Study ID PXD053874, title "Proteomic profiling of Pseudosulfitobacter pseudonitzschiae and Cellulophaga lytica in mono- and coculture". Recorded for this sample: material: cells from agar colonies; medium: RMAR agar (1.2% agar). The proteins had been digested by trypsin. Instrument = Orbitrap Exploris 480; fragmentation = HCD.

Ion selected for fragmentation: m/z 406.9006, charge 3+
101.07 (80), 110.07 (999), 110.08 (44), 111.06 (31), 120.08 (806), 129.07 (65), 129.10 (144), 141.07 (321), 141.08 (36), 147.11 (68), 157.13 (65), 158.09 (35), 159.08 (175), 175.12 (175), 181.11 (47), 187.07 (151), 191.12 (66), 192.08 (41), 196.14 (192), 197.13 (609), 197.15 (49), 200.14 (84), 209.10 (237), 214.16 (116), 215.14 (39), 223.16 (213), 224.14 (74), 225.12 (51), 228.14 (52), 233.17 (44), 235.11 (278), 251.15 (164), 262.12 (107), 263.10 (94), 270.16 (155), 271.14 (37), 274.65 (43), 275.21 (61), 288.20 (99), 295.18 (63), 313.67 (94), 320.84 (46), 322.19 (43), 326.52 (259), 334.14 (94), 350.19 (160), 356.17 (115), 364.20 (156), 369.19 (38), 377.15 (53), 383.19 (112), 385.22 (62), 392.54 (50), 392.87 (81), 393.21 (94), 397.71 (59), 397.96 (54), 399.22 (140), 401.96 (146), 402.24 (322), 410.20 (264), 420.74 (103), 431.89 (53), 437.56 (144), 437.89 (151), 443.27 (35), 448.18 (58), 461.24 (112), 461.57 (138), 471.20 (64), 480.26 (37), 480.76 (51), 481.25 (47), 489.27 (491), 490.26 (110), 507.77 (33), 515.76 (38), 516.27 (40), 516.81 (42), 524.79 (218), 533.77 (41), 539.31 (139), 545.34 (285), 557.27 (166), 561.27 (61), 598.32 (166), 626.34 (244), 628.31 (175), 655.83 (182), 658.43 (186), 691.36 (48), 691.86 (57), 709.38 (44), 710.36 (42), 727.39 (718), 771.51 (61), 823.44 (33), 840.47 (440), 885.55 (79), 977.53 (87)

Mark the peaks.
| m/z | ion |
|---|---|
| 147.11 | y1 +K |
| 275.21 | y2 +K |
| 545.34 | y5 +GNV |
| 658.43 | y6 +I |
| 771.51 | y7 +L |
| 885.55 | y8 +N |
| 516.81 | y9++ +F |
| 187.07 | b2 +AD |
| 334.14 | b3 +F |
| 448.18 | b4 +N |
| 561.27 | b5 +L |
| 129.10 | y1-H2O |
| 159.08 | a2 |
| 120.08 | imm F |

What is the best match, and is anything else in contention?
ADFNLIGNVKK, very high
Further peaks fit a co-eluting peptide: QLADFAHITSHNLR, charge 4, m/z 406.47; its peaks: y1 175.12, y2 288.20, y3 402.24, y4 539.31, y5 626.34, y6 727.39, y7 840.47, y8 977.53